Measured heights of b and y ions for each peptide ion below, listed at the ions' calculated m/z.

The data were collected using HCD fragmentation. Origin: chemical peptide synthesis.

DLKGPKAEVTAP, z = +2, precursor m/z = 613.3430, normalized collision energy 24
116.071  41 [y1], 187.108  18 [y2]
229.118  7 [b2], 288.155  3 [y3]
357.213  4 [b3], 414.235  2 [b4]
469.769  3 [b9^2+], 499.287  5 [y10^2+]
511.287  4 [b5], 520.293  10 [b10^2+]
555.811  100 [b11^2+], 639.382  1 [b6]
710.420  1 [b7], 812.451  2 [y8]
839.462  2 [b8], 869.473  4 [y9]
938.531  6 [b9], 1039.578  15 [b10]
1110.615  36 [b11]

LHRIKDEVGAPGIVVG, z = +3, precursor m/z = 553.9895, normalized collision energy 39
175.108  100 [y2], 251.150  29 [b2]
274.176  4 [y3], 382.232  2 [b6^2+]
407.251  25 [b3], 446.754  7 [b7^2+]
496.288  13 [b8^2+], 520.335  11 [b4]
524.799  11 [b9^2+], 560.317  70 [b10^2+]
608.844  10 [b11^2+], 637.354  92 [b12^2+]
648.430  8 [b5], 693.896  32 [b13^2+]
743.430  3 [b14^2+], 763.457  25 [b6]
892.500  17 [b7], 991.568  15 [b8]
1048.590  16 [b9], 1119.627  51 [b10]
1273.701  13 [b12], 1386.785  3 [b13]

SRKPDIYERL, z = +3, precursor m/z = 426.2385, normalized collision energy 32
132.102  4 [y1], 235.148  2 [b4^2+]
244.140  13 [b2], 288.203  11 [y2]
290.658  3 [y4^2+], 292.661  40 [b5^2+]
349.203  5 [b6^2+], 372.235  24 [b3]
417.246  36 [y3], 453.240  2 [y7^2+]
580.309  100 [y4], 584.315  47 [b5]
595.338  4 [y9^2+], 693.393  27 [y5]
697.399  4 [b6], 808.420  10 [y6]
905.473  2 [y7]

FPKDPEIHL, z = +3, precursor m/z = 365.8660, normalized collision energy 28
132.102  12 [y1], 244.629  10 [b4^2+]
245.128  6 [b2], 269.161  91 [y2]
304.674  17 [y5^2+], 357.676  2 [b6^2+]
362.187  4 [y6^2+], 373.223  3 [b3]
382.245  29 [y3], 426.235  29 [y7^2+]
474.761  100 [y8^2+], 488.250  13 [b4]
511.287  10 [y4], 608.340  99 [y5]
714.346  2 [b6], 723.367  55 [y6]
827.430  4 [b7], 851.462  27 [y7]

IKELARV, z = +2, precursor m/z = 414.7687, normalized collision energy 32
242.186  6 [b2], 274.187  1 [y2]
345.224  5 [y3], 358.227  20 [y6^2+]
371.229  5 [b3], 458.309  24 [y4]
587.351  100 [y5], 715.446  16 [y6]

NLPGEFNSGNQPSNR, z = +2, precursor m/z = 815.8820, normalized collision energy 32
175.119  5 [y1], 228.134  7 [b2]
289.162  3 [y2], 325.187  4 [b3]
376.194  4 [y3], 473.247  52 [y4]
601.305  9 [y5], 702.319  100 [y13^2+]
715.348  6 [y6], 758.861  3 [y14^2+]
772.370  22 [y7], 859.402  26 [y8]
973.445  29 [y9], 1120.513  27 [y10]
1249.556  7 [y11], 1306.577  18 [y12]
1403.630  51 [y13]